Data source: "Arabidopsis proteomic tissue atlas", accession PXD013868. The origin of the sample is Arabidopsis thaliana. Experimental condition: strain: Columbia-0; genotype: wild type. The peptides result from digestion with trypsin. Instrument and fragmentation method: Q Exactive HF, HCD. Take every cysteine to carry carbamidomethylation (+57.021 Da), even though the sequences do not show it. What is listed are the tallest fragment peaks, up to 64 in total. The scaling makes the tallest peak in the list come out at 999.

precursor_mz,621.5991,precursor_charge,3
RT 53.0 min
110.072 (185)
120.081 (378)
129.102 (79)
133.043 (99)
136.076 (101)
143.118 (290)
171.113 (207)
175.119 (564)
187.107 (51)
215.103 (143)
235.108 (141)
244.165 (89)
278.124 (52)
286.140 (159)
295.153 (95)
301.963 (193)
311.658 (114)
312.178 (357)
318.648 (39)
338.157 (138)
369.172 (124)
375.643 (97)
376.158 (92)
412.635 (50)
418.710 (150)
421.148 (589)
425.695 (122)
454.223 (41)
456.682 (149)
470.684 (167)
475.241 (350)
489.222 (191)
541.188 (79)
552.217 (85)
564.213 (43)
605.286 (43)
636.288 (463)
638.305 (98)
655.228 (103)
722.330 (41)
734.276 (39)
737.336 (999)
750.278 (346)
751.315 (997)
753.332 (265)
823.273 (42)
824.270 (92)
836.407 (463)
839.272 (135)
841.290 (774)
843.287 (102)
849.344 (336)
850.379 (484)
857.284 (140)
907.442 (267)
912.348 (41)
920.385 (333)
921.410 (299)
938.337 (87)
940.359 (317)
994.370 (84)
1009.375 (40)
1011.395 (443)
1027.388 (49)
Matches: unknown